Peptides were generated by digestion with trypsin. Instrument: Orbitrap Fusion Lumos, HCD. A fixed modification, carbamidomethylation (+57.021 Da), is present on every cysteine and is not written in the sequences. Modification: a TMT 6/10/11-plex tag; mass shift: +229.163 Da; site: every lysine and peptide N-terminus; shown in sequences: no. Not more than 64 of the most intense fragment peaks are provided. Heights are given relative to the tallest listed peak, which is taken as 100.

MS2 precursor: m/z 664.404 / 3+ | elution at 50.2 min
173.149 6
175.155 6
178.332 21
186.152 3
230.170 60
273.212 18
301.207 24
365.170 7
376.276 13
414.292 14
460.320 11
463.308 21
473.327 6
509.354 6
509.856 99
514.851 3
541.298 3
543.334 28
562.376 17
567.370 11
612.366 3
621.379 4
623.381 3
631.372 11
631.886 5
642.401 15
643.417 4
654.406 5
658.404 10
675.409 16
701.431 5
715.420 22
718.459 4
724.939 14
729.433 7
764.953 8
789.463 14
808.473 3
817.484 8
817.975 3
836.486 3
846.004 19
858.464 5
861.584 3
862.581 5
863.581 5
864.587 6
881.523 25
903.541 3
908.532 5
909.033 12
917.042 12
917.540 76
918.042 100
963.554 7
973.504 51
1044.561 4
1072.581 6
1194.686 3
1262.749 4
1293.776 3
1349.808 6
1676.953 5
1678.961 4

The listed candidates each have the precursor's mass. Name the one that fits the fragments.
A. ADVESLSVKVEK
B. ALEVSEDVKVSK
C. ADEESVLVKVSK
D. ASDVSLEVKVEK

(B)
In terms of matched b and y ions, the counts are 4 for A, 22 for B, 12 for C and 4 for D.

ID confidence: very high, 99%
Peak annotations: 376.276 [y1], 463.308 [y2], 562.376 [y3], 460.320 [y4^2], 509.856 [y5^2], 567.370 [y6^2], 631.886 [y7^2], 1349.808 [y8], 675.409 [y8^2], 724.939 [y9^2], 789.463 [y10^2], 846.004 [y11^2], 301.207 [b1], 414.292 [b2], 543.334 [b3], 642.401 [b4], 729.433 [b5], 973.504 [b7], 1072.581 [b8], 715.420 [b9^2], 764.953 [b10^2], 808.473 [b11^2], 623.381 [y7-17^2], 273.212 [a1], 658.404 [p-18^3], 230.170 [tag ion]